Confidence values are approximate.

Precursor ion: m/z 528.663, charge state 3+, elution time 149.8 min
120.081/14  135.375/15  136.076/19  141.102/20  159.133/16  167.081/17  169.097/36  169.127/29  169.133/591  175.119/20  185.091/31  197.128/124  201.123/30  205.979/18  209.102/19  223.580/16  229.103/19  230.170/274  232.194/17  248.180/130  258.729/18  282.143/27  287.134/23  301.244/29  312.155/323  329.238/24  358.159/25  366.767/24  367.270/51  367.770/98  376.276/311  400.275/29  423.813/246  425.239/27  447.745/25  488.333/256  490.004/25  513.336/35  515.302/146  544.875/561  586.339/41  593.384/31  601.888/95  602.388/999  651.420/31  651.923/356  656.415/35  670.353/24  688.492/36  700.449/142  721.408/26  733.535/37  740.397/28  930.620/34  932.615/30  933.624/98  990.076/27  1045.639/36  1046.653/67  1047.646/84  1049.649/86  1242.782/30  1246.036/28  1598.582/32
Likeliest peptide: (ac)-AAPVDLELK(tmt)K(tmt) [0.99]
Mods: acetylation on the N-terminus, a TMT 6/10/11-plex tag on K9 and a TMT 6/10/11-plex tag on K10
Elemental formula: C67[13C]8H128N14[15N]2O20
Monoisotopic mass: 1582.9700 Da
Matched intensity: 72%
Peak identities: y6++ (602.39) | int PV-CO (169.13) | y5++ (544.88) | y7++ (651.92) | int PVD (312.16) | y1 (376.28) | intact tag (230.17) | y4++ (488.33) | y3++ (423.81) | y8++ (700.45) | int PV (197.13) | y2++ (367.27) | y2 (733.54) | int AP (169.10) | b2 (185.09) | y6-H2O++ (593.38) | int PVDL (425.24) | b3 (282.14) | int DLE (358.16) | int AP-CO (141.10) | b2-H2O (167.08)

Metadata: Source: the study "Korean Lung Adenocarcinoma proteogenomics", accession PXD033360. The sample is from Homo sapiens. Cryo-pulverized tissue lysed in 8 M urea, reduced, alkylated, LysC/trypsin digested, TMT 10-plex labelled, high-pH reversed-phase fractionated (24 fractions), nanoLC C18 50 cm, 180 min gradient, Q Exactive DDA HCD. Sample details: material: lung tissue; clinical group: never-smoker lung adenocarcinoma without EGFR or ALK alteration; extract: tryptic peptides, high-pH reversed-phase fraction, global proteome; fraction: 14. Proteins were digested with trypsin. Setup: Q Exactive, HCD.